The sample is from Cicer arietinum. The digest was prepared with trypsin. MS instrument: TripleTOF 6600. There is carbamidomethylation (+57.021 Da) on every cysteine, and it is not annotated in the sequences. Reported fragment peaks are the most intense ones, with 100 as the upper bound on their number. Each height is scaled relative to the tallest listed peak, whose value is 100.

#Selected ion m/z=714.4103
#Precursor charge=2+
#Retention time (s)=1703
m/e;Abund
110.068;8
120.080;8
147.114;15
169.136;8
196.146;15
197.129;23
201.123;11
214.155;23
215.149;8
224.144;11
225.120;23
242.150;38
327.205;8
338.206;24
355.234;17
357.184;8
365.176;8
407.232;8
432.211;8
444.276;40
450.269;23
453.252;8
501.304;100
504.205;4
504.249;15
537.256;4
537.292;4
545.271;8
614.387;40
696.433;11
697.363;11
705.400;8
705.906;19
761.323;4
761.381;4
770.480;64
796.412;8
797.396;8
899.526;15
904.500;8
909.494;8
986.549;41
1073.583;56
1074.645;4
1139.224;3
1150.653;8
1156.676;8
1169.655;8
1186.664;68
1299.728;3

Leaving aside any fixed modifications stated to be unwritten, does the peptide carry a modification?
No modifications to list.

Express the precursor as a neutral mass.
1426.806 Da, calculated as (m/z − 1.00728) × 2.

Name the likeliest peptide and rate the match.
{"QLLSSEGVIGPSIK": "99%"}

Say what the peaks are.
m/z 147.11: y1
m/z 201.12: internal LS
m/z 214.16: a2
m/z 224.14: b2-H2O
m/z 225.12: b2-NH3
m/z 242.15: b2
m/z 327.21: internal GVIG
m/z 338.21: b3-NH3
m/z 355.23: b3
m/z 444.28: y4
m/z 450.27: y9++
m/z 501.30: y5
m/z 537.29: y11++
m/z 614.39: y6
m/z 696.43: y7-NH3
m/z 697.36: b7-H2O
m/z 705.40: precursor-H2O++
m/z 705.91: precursor-NH3++
m/z 770.48: y8
m/z 796.41: b8-H2O
m/z 797.40: b8-NH3
m/z 899.53: y9
m/z 909.49: b9-H2O
m/z 986.55: y10
m/z 1073.58: y11
m/z 1169.66: y12-NH3
m/z 1186.66: y12
m/z 1299.73: y13

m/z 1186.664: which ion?
What appears at m/z 1186.664 is y12, namely the last 12 residues (LSSEGVIGPSIK), charge 1+.

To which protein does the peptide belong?
HECT-type E3 ubiquitin transferase (LOC101507659, A0A1S2XJW6), residues 14 to 27.

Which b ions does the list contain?
b2 and b3.

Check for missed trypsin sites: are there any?
No site was missed.